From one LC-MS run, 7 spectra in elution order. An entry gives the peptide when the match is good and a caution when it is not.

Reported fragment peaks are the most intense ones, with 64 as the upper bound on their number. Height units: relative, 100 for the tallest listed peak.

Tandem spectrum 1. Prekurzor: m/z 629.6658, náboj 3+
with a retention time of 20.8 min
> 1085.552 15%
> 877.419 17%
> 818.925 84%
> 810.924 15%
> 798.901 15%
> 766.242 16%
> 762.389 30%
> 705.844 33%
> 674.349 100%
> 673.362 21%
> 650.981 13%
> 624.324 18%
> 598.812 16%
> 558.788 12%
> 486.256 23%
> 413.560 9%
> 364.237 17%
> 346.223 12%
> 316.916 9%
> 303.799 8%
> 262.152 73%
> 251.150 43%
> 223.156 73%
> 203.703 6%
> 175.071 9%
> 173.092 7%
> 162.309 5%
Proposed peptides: {"HIILHNNENKPVTN(deam)SR": 0.90}
Calculated monoisotopic mass: 1885.9759 Da
Intensity explained: 74%
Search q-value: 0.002
Observed mass: 1885.976 Da
Annotated peaks: 262.152 y2; 674.349 y6; 705.844 y12++; 762.389 y13++; 818.925 y14++; 251.150 b2; 364.237 b3; 486.256 b8++; 1085.552 b9; 346.223 b3-H2O; 598.812 b10-NH3++; 223.156 a2

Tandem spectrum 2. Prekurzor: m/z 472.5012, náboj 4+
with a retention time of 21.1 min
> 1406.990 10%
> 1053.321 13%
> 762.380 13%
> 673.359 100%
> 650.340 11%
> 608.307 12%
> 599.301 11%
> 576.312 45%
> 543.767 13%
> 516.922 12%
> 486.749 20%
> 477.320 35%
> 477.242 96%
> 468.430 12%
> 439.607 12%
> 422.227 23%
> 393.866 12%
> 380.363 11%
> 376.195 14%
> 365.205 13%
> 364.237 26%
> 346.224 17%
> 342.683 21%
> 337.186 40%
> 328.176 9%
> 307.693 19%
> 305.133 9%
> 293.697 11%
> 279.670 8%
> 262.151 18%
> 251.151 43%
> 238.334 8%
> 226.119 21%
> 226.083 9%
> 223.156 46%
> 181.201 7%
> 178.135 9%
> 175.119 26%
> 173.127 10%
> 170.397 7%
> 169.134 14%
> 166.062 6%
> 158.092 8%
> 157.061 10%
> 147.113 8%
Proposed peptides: {"HIILHN(deam)NENKPVTNSR": 0.85, "HIILHNN(deam)ENKPVTNSR": 0.10}
The site of the modification is ambiguous.
Calculated monoisotopic mass: 1885.9759 Da
Intensity explained: 71%
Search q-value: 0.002
Observed mass: 1885.976 Da
Annotated peaks for the leading candidate: 175.119 y1; 262.151 y2; 376.195 y3; 477.242 y4; 576.312 y5; 673.359 y6; 337.186 y6++; 762.380 y13++; 251.151 b2; 364.237 b3; 477.320 b4; 307.693 b5++; 365.205 b6++; 422.227 b7++; 486.749 b8++; 543.767 b9++; 158.092 y1-NH3; 328.176 y6-H2O++; 346.224 b3-H2O; 599.301 b10-NH3++; 223.156 a2

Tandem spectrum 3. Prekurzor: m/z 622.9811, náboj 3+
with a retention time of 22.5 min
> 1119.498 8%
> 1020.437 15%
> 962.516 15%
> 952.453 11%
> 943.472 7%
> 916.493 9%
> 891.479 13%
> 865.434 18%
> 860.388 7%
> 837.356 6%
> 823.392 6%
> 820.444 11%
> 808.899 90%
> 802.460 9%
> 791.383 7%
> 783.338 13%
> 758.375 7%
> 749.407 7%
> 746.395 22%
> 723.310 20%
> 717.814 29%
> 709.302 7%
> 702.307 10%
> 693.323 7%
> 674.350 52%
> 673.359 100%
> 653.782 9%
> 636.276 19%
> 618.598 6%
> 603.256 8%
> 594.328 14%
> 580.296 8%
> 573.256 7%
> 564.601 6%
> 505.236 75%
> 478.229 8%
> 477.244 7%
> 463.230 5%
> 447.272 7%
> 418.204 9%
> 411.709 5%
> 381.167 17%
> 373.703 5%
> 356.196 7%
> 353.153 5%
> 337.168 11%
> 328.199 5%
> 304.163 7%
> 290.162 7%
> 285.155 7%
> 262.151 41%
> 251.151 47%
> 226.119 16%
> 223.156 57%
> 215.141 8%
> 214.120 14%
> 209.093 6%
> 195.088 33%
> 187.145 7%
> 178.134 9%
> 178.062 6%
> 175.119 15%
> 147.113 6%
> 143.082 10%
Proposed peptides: {"HITLENNENKPVTN(deam)SR": 0.80, "HITLENNEN(deam)KPVTNSR": 0.10, "HITLENN(deam)ENKPVTNSR": 0.05}
The site of the modification is ambiguous.
Observed mass: 1865.921 Da
Annotated peaks for the leading candidate: 175.119 y1; 262.151 y2; 478.229 y4; 674.350 y6; 916.493 y8; 580.296 y10++; 758.375 y13++; 808.899 y14++; 865.434 y15++; 251.151 b2; 594.328 b5; 411.709 b7++; 693.323 y12-NH3++; 447.272 b4-H2O; 223.156 a2

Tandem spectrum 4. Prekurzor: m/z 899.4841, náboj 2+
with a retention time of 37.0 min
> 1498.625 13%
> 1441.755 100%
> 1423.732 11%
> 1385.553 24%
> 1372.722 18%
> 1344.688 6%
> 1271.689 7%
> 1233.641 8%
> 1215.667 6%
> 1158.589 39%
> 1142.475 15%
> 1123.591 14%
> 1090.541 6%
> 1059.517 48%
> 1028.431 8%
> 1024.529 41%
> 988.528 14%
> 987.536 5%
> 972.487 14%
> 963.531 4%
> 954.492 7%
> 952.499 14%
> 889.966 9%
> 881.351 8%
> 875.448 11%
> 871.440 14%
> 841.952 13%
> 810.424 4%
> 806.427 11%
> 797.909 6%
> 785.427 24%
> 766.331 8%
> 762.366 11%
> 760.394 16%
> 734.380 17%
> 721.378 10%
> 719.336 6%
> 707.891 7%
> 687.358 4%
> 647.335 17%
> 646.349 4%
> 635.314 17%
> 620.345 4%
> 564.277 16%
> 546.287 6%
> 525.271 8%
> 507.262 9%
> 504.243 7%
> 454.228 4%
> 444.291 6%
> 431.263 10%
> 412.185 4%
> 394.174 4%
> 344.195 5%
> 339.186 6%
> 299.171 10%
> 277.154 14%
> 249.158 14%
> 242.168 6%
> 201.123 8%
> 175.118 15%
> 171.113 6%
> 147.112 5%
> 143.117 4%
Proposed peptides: {"DLKPENLLLDTN(deam)GNLK": 0.98}
Calculated monoisotopic mass: 1796.9520 Da
Intensity explained: 30%
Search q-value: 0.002
Observed mass: 1796.954 Da
Annotated peaks: 147.112 y1; 431.263 y4; 546.287 y5; 647.335 y6; 762.366 y7; 875.448 y8; 988.528 y9; 1215.667 y11; 1344.688 y12; 1441.755 y13; 721.378 y13++; 785.427 y14++; 810.424 b7; 1423.732 y13-H2O; 201.123 a2; 454.228 int. PENL

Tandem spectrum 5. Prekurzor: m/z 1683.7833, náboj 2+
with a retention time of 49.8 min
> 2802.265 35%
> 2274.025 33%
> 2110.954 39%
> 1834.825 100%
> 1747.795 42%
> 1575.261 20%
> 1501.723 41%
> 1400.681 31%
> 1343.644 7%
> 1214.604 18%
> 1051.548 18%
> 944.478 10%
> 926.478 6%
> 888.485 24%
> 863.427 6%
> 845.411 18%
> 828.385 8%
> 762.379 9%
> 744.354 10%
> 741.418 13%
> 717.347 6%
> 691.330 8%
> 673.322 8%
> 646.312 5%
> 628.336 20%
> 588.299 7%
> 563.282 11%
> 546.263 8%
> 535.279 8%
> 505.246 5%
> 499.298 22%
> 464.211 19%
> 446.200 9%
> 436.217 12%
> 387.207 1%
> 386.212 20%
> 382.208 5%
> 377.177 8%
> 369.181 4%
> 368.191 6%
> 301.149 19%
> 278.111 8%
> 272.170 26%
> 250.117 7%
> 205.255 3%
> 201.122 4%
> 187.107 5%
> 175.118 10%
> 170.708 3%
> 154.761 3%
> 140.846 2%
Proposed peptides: {"SVNYVGAATVEYLYSMDTGEYYFLELNPR selected as M+2": 0.99}
Calculated monoisotopic mass: 3363.5646 Da
Intensity explained: 89%
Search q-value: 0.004
Observed mass: 3365.552 Da (M+2 peak)
Annotated peaks: 175.118 y1; 272.170 y2; 386.212 y3; 499.298 y4; 628.336 y5; 741.418 y6; 888.485 y7; 1051.548 y8; 1214.604 y9; 1343.644 y10; 1400.681 y11; 1501.723 y12; 1747.795 y14; 1834.825 y15; 2110.954 y17; 2274.025 y18; 2802.265 y24; 187.107 b2; 301.149 b3; 464.211 b4; 563.282 b5; 691.330 b7; 762.379 b8; 863.427 b9; 369.181 y3-NH3; 446.200 b4-H2O; 546.263 b5-NH3; 673.322 b7-H2O; 744.354 b8-H2O; 845.411 b9-H2O; 944.478 b10-H2O; 436.217 a4; 201.122 int. TV; 250.117 int. NY-CO; 278.111 int. NY; 377.177 int. VNY

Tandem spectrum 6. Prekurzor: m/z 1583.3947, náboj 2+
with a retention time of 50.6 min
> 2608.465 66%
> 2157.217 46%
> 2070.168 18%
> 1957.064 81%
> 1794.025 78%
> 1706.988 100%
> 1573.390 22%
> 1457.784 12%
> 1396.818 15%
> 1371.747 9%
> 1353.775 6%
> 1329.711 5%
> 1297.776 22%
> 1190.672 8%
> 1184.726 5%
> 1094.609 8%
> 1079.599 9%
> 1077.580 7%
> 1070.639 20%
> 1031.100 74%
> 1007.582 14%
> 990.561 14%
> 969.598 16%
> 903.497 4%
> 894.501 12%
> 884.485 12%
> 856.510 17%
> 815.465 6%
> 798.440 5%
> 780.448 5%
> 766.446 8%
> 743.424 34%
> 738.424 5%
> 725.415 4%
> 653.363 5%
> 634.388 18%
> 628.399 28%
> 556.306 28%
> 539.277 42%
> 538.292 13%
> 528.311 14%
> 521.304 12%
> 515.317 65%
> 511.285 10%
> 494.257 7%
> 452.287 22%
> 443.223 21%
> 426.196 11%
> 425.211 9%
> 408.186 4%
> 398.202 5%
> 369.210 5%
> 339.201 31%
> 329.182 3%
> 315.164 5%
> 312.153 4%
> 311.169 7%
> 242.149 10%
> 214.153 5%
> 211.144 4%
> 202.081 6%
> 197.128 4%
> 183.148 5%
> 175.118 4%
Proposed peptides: {"QISNIPIQLSIYSPNVVNLTLIDLPGLTK selected as M+2": 0.99}
Calculated monoisotopic mass: 3162.7904 Da
Intensity explained: 83%
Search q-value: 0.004
Observed mass: 3164.775 Da (M+2 peak)
Annotated peaks: 515.317 y5; 628.399 y6; 743.424 y7; 856.510 y8; 969.598 y9; 1070.639 y10; 1297.776 y12; 1396.818 y13; 1706.988 y16; 1794.025 y17; 1957.064 y18; 2070.168 y19; 2157.217 y20; 2608.465 y24; 242.149 b2; 329.182 b3; 443.223 b4; 556.306 b5; 653.363 b6; 766.446 b7; 894.501 b8; 1007.582 b9; 1094.609 b10; 1457.784 b13; 725.415 y7-H2O; 311.169 b3-H2O; 312.153 b3-NH3; 425.211 b4-H2O; 426.196 b4-NH3; 538.292 b5-H2O; 539.277 b5-NH3; 990.561 b9-NH3; 1077.580 b10-NH3; 1190.672 b11-NH3; 214.153 a2; 528.311 a5; 1573.390 prec-H2O++; 183.148 int. IP-CO; 202.081 int. SN; 211.144 int. IP; 315.164 int. ISN; 339.201 int. PIQ; 369.210 int. PGLT; 398.202 int. SPNV; 452.287 int. IPIQ

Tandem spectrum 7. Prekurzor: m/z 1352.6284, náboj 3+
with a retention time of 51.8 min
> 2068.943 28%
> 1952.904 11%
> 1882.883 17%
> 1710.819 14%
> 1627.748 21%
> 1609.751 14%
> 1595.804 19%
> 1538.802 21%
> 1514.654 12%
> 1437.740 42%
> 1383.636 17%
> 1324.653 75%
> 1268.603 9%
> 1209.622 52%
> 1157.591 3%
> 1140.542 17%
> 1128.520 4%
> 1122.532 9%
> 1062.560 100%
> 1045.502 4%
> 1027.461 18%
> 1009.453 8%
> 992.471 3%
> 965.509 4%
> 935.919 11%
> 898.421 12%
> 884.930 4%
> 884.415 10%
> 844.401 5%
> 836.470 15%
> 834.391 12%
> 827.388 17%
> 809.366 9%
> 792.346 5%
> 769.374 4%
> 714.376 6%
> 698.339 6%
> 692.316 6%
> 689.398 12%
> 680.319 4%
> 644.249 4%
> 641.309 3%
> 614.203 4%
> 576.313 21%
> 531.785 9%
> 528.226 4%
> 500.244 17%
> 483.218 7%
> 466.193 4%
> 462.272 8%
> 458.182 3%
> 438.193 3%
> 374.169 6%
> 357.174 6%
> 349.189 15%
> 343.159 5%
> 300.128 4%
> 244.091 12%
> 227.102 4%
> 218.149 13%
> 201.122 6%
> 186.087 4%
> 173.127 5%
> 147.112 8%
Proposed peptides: {"SLGQNPTEAELQDM(ox)INEVDADGN(deam)GTIDFPEFLNLMAK selected as M+2": 0.90}
Calculated monoisotopic mass: 4052.8507 Da
Intensity explained: 82%
Observed mass: 4054.863 Da (M+2 peak)
Annotated peaks: 147.112 y1; 218.149 y2; 349.189 y3; 462.272 y4; 576.313 y5; 689.398 y6; 836.470 y7; 965.509 y8; 1062.560 y9; 531.785 y9++; 1209.622 y10; 1324.653 y11; 1437.740 y12; 1538.802 y13; 1595.804 y14; 1710.819 y15; 1882.883 y17; 2068.943 y19; 201.122 b2; 500.244 b5; 698.339 b7; 827.388 b8; 898.421 b9; 1027.461 b10; 1140.542 b11; 1268.603 b12; 1383.636 b13; 483.218 b5-NH3; 809.366 b8-H2O; 1009.453 b10-H2O; 1122.532 b11-H2O; 173.127 a2; 186.087 int. GQ; 227.102 int. PE; 244.091 int. QD; 300.128 int. GQN; 343.159 int. NEV; 357.174 int. LQD; 374.169 int. FPE; 458.182 int. NEVD; 528.226 int. PTEAE; 641.309 int. PTEAEL; 714.376 int. PEFLNL

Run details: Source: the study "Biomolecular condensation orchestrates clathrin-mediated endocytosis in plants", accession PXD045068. The origin of the sample is Arabidopsis thaliana. The sample: strain: PSB-D; material: cell suspension culture. Protease: trypsin. Instrument of acquisition: Q Exactive.